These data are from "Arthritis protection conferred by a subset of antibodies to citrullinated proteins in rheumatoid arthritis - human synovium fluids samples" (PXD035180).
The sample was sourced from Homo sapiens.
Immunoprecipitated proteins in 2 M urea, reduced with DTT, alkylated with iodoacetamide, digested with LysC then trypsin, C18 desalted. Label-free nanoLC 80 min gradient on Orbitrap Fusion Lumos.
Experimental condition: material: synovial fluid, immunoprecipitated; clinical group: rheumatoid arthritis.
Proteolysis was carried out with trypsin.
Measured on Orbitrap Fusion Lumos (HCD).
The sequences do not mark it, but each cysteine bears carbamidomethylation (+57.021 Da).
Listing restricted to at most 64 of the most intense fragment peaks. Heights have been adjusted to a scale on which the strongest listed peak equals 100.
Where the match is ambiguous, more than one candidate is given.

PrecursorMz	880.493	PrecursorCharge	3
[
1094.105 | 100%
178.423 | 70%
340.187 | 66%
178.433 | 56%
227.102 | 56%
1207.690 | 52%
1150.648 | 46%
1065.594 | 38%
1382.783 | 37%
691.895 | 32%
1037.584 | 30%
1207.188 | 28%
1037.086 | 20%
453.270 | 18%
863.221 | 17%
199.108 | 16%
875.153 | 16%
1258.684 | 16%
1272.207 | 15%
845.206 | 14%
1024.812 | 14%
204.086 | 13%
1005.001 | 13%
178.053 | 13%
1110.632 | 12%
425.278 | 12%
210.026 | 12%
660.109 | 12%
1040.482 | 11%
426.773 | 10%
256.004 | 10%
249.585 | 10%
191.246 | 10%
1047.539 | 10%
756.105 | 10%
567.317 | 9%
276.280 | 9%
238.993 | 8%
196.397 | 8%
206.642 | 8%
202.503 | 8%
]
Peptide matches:
#1 PELLGGPSVFLFPPKPKDTLMISR (confidence 0.75)
#2 PELLGGPSVFIFPPKPKDTLMISR (confidence 0.15)
Matched peaks under the best match: 199.108 -> a2, 227.102 -> b2, 340.187 -> b3, 425.278 -> a4, 453.270 -> b4, 567.317 -> b6, 691.895 -> y12^2+, 1037.086 -> y18^2+, 1037.584 -> y18^2+ M+1, 1065.594 -> y19^2+, 1094.105 -> y20^2+, 1150.648 -> y21^2+, 1207.188 -> y22^2+, 1207.690 -> y22^2+ M+1, 1382.783 -> y12